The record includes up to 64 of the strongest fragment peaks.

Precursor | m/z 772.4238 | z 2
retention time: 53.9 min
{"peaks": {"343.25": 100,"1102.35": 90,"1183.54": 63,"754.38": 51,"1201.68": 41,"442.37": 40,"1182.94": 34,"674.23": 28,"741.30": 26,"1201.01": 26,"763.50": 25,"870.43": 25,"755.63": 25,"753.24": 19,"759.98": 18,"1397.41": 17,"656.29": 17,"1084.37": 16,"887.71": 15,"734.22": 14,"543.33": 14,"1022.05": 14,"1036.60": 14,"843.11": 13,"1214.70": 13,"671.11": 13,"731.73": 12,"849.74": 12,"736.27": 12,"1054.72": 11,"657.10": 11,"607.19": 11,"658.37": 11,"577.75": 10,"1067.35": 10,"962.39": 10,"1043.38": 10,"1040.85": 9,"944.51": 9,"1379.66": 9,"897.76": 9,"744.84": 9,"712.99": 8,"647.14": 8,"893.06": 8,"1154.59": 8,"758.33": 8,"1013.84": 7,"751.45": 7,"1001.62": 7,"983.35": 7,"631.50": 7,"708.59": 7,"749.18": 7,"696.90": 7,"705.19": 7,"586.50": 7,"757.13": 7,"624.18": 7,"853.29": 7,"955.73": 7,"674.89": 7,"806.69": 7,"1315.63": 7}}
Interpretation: DITC(pam)GIVDLTVPVK
Confidence: medium, 70%
Matched peaks:
* 343.25 = y_3
* 442.37 = y_4
* 543.33 = y_5
* 656.29 = y_6 or b_6-H2O
* 658.37 = y_12++
* 674.23 = b_6
* 754.38 = y_7-NH3
* 763.50 = precursor-H2O++
* 870.43 = y_8
* 983.35 = b_9-H2O
* 1001.62 = b_9
* 1084.37 = b_10-H2O
* 1102.35 = b_10
* 1183.54 = b_11-H2O
* 1201.68 = b_11
* 1214.70 = y_11
* 1315.63 = y_12
* 1379.66 = b_13-H2O

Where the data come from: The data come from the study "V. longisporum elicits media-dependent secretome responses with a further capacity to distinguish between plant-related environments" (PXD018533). Taxon: Verticillium longisporum. Sample details: strain: Vl43; material: culture supernatant (exoproteome); medium: simulated xylem medium; time: 4 days in test medium after 4 days pre-culture. The proteins underwent trypsin digestion. MS2 spectra: CID, acquired on LTQ Orbitrap Velos. Fragments were measured at unit resolution, so match them within 0.5 m/z.